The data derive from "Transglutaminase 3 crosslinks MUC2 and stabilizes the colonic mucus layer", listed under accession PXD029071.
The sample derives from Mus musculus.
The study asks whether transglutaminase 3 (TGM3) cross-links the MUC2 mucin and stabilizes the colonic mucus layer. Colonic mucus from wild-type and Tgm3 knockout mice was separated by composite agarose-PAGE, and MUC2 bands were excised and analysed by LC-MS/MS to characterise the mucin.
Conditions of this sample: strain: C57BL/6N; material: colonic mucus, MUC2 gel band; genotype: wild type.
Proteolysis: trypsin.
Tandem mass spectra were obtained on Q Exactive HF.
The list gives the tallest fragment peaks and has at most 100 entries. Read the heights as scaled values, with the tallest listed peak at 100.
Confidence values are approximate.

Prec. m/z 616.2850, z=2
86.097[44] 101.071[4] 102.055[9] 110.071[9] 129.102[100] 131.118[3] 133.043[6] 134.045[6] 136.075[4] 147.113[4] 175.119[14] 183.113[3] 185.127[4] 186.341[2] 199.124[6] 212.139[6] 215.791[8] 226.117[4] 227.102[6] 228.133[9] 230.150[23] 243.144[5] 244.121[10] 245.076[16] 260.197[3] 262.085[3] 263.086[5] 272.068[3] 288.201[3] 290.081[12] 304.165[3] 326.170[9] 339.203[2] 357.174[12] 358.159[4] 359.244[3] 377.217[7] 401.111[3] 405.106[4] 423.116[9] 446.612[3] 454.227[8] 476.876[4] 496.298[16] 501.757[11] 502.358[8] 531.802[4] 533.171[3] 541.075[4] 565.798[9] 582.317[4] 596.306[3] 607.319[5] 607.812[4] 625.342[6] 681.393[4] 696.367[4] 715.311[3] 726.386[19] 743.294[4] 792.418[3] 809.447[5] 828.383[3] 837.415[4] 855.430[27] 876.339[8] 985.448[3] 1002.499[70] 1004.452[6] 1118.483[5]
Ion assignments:
86.097,imm L/I
101.071,imm Q
102.055,imm E
133.043,imm C(cam)
134.045,y1
228.133,b2
245.076,y2-H2O
263.086,y2
326.170,internal PEV
339.203,b3-NH3
357.174,internal EVQ
405.106,y3-H2O
423.116,y3
454.227,internal PEVQ
533.171,y4-H2O
582.317,b5
681.393,b6
792.418,b7-NH3
809.447,b7
876.339,y7
1118.483,y9
Likeliest peptide: INKPEVQC(+57.02)ED, 0.99
Modified residues: carbamidomethylation on C8
Theoretical neutral mass: 1230.5551 Da
Precursor mass error: +0.3 ppm
Explained intensity: 27%
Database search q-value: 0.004
Species: Mus musculus
Cleavage: one end was not made by the enzyme
Stretches of unproven order: P4-E5